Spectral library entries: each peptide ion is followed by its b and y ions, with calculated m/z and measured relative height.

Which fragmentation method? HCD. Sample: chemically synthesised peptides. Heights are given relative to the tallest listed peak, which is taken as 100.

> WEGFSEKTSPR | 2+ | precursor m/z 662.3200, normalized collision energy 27
mz=175.119 int=3 [y1]; mz=272.172 int=7 [y2]; mz=316.129 int=32 [b2]; mz=359.204 int=13 [y3]; mz=373.151 int=15 [b3];
mz=402.714 int=3 [y7 2+]; mz=460.251 int=20 [y4]; mz=476.248 int=5 [y8 2+]; mz=504.759 int=100 [y9 2+]; mz=520.219 int=4 [b4];
mz=569.280 int=42 [y10 2+]; mz=588.346 int=17 [y5]; mz=717.389 int=12 [y6]; mz=736.294 int=3 [b6]; mz=804.421 int=37 [y7];
mz=864.389 int=3 [b7]; mz=951.489 int=10 [y8]; mz=965.436 int=3 [b8]; mz=1008.511 int=78 [y9]; mz=1052.468 int=2 [b9];
mz=1137.553 int=14 [y10]; mz=1149.521 int=2 [b10]

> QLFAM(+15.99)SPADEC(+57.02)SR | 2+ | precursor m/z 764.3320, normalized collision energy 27
mz=175.119 int=4 [y1]; mz=242.150 int=32 [b2]; mz=262.151 int=3 [y2]; mz=389.218 int=23 [b3]; mz=417.674 int=4 [y7 2+];
mz=422.182 int=10 [y3]; mz=460.255 int=7 [b4]; mz=461.190 int=3 [y8 2+]; mz=534.708 int=9 [y9 2+]; mz=551.224 int=18 [y4];
mz=570.226 int=7 [y10 2+]; mz=607.291 int=5 [b5]; mz=643.761 int=19 [y11 2+]; mz=666.251 int=9 [y5]; mz=694.323 int=4 [b6];
mz=700.303 int=5 [y12 2+]; mz=737.288 int=6 [y6]; mz=834.341 int=100 [y7]; mz=921.373 int=86 [y8]; mz=1068.408 int=39 [y9];
mz=1139.446 int=42 [y10]; mz=1286.514 int=45 [y11]

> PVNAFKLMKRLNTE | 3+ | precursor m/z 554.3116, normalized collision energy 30
mz=148.060 int=31 [y1]; mz=197.128 int=22 [b2]; mz=311.171 int=4 [b3]; mz=382.208 int=9 [b4]; mz=502.781 int=7 [y8 2+];
mz=566.829 int=4 [y9 2+]; mz=632.336 int=7 [y5]; mz=640.363 int=11 [y10 2+]; mz=675.882 int=13 [y11 2+]; mz=706.913 int=7 [b12 2+];
mz=732.903 int=100 [y12 2+]; mz=760.431 int=9 [y6]; mz=782.437 int=58 [y13 2+]; mz=891.472 int=13 [y7]; mz=1004.556 int=9 [y8];
mz=1132.651 int=4 [y9]

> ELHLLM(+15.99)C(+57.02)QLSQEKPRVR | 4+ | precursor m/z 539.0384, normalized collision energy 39
mz=175.119 int=88 [y1]; mz=243.134 int=17 [b2]; mz=274.187 int=14 [y2]; mz=328.222 int=25 [y5 2+]; mz=380.193 int=45 [b3];
mz=392.743 int=7 [y6 2+]; mz=456.772 int=10 [y7 2+]; mz=493.277 int=36 [b4]; mz=500.288 int=100 [y8 2+]; mz=521.246 int=19 [b8 2+];
mz=527.341 int=19 [y4]; mz=556.830 int=72 [y9 2+]; mz=606.361 int=16 [b5]; mz=620.860 int=12 [y10 2+]; mz=675.368 int=6 [y16 3+];
mz=700.875 int=7 [y11 2+]

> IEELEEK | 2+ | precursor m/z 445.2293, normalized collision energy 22
mz=147.113 int=3 [y1]; mz=243.134 int=76 [b2]; mz=276.155 int=13 [y2]; mz=372.177 int=10 [b3]; mz=388.687 int=1 [y6 2+];
mz=405.198 int=6 [y3]; mz=485.261 int=2 [b4]; mz=518.282 int=14 [y4]; mz=614.303 int=2 [b5]; mz=647.325 int=100 [y5];
mz=776.367 int=65 [y6]

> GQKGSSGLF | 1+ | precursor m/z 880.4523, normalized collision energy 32
mz=186.087 int=30 [b2]; mz=314.182 int=12 [b3]; mz=371.204 int=42 [b4]; mz=458.236 int=45 [b5]; mz=545.268 int=33 [b6];
mz=602.289 int=19 [b7]; mz=695.372 int=100 [y7]; mz=715.373 int=69 [b8]